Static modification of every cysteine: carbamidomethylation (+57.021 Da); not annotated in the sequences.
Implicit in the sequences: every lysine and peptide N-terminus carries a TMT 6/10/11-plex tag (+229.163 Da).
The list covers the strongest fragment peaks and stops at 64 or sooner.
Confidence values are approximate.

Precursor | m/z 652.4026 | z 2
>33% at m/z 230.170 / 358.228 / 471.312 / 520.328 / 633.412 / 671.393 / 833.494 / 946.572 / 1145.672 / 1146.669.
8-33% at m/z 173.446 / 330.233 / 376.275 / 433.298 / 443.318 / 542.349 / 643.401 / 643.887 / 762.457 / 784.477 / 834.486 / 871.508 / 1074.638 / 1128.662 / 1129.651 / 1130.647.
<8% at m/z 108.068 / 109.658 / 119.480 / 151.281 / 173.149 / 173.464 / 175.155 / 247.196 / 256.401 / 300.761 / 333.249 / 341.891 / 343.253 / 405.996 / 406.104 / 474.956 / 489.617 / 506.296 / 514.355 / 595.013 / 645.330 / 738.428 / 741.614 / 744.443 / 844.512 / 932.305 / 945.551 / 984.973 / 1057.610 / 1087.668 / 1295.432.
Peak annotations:
y1 +K: 376.275
y2 +G: 433.298
y3 +S: 520.328
y4 +L: 633.412
y5 +E: 762.457
y6 +A: 833.494
y7 +L: 946.572
b1 +Q: 358.228
b2 +L: 471.312
b3 +A: 542.349
b4 +E: 671.393
b5 +L: 784.477
b6 +S: 871.508
y5-H2O: 744.443
a1: 330.233
a2: 443.318
a3: 514.355
parent-H2O++: 643.401
parent-NH3++: 643.887
intact tag: 230.170
Possible peptides:
1. QLAELSGK: 99%
Modifications: only the fixed ones; Chemical formula: C52[13C]8H104N12[15N]2O17; Calculated mass: 1302.7913 Da; Mass error: -0.5 ppm; Backbone bonds with an ion: 7 of 7; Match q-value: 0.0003; Precursor neutral mass: 1302.791 Da; Stretches of unproven order: none

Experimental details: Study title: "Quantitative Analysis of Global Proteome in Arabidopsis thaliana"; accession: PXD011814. The sample material stems from Arabidopsis thaliana. Conditions of this sample: material: seedling. Digestion protease: trypsin. Acquired on Q Exactive with HCD.